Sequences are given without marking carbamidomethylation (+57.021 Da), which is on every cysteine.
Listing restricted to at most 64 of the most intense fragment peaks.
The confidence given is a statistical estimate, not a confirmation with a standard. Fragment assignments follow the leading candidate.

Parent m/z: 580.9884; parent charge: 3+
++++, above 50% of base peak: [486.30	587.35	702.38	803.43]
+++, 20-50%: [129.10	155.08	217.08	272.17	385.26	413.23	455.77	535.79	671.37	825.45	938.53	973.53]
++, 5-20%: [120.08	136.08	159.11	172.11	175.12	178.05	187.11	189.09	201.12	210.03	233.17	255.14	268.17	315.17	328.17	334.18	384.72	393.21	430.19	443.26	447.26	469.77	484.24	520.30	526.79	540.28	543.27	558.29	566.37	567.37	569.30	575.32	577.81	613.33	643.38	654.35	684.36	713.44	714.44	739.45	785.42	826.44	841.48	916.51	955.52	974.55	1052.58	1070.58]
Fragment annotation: y1 = 175.12 | y2 = 272.17 | y3 = 385.26 | y4 = 486.30 | y5 = 587.35 | y6 = 702.38 | y7 = 803.43 | y8 = 916.51 | y9 = 973.53 | y10 = 1070.58 | y10^2 = 535.79 | b3 = 315.17 | b4 = 443.26 | b5 = 558.29 | b6 = 671.37 | b7^2 = 384.72 | b8 = 825.45 | b8^2 = 413.23 | b9 = 938.53 | b9^2 = 469.77 | b10^2 = 520.30 | b11^2 = 577.81 | y2-NH3 = 255.14 | y6-H2O = 684.36 | y7-H2O = 785.42 | y7-H2O^2 = 393.21 | y9-H2O = 955.52 | y10-H2O = 1052.58 | y10-H2O^2 = 526.79 | b5-H2O = 540.28 | b6-NH3 = 654.35 | a6 = 643.38 | precursor-NH3^3 = 575.32 | internal-PG = 155.08 | internal-TD-CO = 189.09 | internal-TD = 217.08 | internal-IPG = 268.17 | internal-GEKD = 430.19 | internal-PGLTD = 484.24
Sequences that fit: {"KGEKDIPGLTDTTIPR": "99%"}
Molecular formula: C75H129N21O26
Calculated monoisotopic mass: 1739.9418 Da
Share of listed intensity explained: 73%
Measured neutral mass: 1739.943 Da
Residues the ladder does not order: K1-E3

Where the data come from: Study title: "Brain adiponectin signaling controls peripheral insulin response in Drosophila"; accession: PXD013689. Material from Drosophila melanogaster was analysed. Sample conditions: material: whole larvae lysate; extract: anti-Myc immunoprecipitation. Proteins were digested with trypsin. Data acquired on Q Exactive.